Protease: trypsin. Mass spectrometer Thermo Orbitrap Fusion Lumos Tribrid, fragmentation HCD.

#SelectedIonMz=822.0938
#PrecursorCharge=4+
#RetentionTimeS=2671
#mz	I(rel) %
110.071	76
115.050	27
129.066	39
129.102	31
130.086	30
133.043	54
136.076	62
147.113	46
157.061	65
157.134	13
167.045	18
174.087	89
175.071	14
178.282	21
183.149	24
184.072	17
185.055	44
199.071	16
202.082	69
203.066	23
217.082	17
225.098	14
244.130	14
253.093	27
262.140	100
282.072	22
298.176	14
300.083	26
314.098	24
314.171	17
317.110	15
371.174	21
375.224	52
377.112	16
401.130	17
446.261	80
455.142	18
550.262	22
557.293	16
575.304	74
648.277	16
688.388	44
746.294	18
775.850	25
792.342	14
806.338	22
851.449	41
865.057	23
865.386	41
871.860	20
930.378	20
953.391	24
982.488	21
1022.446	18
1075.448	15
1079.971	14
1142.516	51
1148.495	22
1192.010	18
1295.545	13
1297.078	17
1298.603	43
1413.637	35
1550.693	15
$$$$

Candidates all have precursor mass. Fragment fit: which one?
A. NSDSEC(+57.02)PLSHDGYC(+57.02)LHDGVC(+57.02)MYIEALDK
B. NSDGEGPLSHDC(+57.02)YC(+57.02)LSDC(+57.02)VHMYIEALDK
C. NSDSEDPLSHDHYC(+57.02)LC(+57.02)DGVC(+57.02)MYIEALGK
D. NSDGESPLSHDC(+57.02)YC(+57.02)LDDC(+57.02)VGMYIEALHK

Choice A (NSDSEC(+57.02)PLSHDGYC(+57.02)LHDGVC(+57.02)MYIEALDK).

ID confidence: near certain, 99%
Annotated peaks:
H immonium	110.071
y1-18	129.102
y1-17	130.086
C(cam) immonium	133.043
Y immonium	136.076
y1	147.113
a2	174.087
int(SD-28)	175.071
b2-18	184.072
b2-17	185.055
int(SE-18)	199.071
b2	202.082
int(SD)	203.066
int(SE)	217.082
int(SH)	225.098
y2-18	244.130
int(HD)	253.093
y2	262.140
int(PLS)	298.176
b3-17	300.083
int(IEA)	314.171
b3	317.110
int(C(+57.02)PL)	371.174
y3	375.224
int(SEC(+57.02))	377.112
y4	446.261
int(C(+57.02)MY)	455.142
int(PLSHD)	550.262
y5-18	557.293
y5	575.304
y6	688.388
y13^2	775.850
y7	851.449
y22^3	865.057
y22^3 M+1	865.386
y8	982.488
y17^2	1022.446
y18^2	1079.971
y9	1142.516
y19^2	1148.495
y20^2	1192.010
y22^2	1297.078
y11	1298.603
y12	1413.637
y13	1550.693